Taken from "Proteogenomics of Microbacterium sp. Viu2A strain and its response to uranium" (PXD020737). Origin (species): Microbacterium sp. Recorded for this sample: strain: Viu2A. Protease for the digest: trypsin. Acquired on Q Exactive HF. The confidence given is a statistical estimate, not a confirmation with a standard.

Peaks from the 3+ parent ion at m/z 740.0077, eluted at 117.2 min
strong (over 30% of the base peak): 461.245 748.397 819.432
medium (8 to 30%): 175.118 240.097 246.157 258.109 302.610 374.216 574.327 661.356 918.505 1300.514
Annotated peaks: y1 +R = 175.118 | y2 +A = 246.157 | y3 +Q = 374.216 | y4 +S = 461.245 | y5 +L = 574.327 | y6 +S = 661.356 | y7 +S = 748.397 | y8 +A = 819.432 | y9 +V = 918.505 | b12 = 1300.514 | internal-EQ-H2O = 240.097 | internal-EQ = 258.109
Sequence: ADFGASYAEMEQVASSLSQAR
Match confidence: 0.90
Modified residues: none
Error: +0.2 ppm
Share of listed intensity explained: 96%
Bond coverage: 9 of 20
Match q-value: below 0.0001
Precursor neutral mass: 2217.001 Da